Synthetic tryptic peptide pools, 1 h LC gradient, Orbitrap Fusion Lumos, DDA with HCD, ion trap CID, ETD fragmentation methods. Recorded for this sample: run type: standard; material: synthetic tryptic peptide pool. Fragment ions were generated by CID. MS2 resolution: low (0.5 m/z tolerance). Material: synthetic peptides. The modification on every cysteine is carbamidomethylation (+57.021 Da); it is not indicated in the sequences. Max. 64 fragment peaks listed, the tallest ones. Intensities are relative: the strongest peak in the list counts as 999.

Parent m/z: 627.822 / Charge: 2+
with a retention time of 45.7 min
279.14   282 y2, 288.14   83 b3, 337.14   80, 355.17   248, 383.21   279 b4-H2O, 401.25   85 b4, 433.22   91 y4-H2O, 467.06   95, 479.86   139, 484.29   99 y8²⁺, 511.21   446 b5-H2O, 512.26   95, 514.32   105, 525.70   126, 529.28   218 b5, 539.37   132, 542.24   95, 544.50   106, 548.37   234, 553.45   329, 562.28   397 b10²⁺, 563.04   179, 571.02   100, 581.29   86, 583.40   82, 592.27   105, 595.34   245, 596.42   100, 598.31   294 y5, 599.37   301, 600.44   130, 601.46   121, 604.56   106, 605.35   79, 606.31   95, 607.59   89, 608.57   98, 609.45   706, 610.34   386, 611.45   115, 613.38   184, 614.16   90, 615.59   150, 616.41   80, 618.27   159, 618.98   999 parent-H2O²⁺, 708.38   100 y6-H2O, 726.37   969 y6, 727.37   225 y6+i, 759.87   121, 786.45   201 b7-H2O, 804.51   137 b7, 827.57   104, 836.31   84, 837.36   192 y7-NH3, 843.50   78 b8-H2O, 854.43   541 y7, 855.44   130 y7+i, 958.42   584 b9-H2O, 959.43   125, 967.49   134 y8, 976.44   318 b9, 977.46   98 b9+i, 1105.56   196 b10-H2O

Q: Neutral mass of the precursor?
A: It comes to 1253.629 Da, via (m/z − 1.00728) × 2.

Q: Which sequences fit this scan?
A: EGTLQKFGDFL - 0.99

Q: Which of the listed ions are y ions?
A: y2, y5, y6, y7 and y8.

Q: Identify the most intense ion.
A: The ion parent-H2O²⁺ accounts for m/z 618.98: the whole peptide after loss of water.

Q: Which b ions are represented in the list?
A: b3, b4, b5, b7, b9 and b10.

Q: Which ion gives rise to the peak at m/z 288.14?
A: The peak at m/z 288.14 comes from b3, that is, the first 3 residues (EGT), charge 1+.